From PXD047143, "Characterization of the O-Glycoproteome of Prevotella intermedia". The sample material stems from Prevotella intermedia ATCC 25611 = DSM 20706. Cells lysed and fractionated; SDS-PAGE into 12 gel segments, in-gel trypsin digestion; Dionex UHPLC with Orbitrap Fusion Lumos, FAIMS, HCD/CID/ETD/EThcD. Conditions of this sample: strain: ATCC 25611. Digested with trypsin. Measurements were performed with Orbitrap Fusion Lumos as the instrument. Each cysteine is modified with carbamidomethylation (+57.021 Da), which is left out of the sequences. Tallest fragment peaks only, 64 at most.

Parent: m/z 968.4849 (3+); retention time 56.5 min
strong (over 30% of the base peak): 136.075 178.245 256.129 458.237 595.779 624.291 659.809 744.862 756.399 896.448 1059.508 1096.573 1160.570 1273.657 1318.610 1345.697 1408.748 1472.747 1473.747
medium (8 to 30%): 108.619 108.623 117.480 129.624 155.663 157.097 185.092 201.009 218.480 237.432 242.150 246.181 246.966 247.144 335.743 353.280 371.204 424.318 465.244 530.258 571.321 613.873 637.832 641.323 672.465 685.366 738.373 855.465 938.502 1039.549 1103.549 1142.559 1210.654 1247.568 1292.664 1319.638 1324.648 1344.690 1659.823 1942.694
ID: SPAPGGGTISAYMGALGAALGTM(+15.99)VANLSSHK, probability 55%; else PSAPGGGTISAYMGALGAALGTM(+15.99)VANLSSHK, probability 40%
The order of two neighbouring residues is in doubt.
Precursor neutral mass: 2902.433 Da
Peak identities (first sequence):
136.075: imm. Y
157.097: a(2)
185.092: b(2)
242.150: internal-GAL
256.129: b(3)
371.204: y(3)
458.237: y(4)
571.321: y(5)
685.366: y(6)
738.373: b(9)
756.399: y(7)
855.465: y(8)
896.448: b(11)
938.502: y(9)-64
1039.549: y(10)-64
1059.508: b(12)
1096.573: y(11)-64
1103.549: y(10)
1142.559: y(11)-18
1160.570: y(11)
1247.568: b(14)
1273.657: y(12)
1292.664: y(28)-64^2+
1318.610: b(15)
1324.648: y(28)^2+
1344.690: y(13)
1345.697: y(13) 13C
1408.748: y(15)-64
1472.747: y(15)
1473.747: y(15) 13C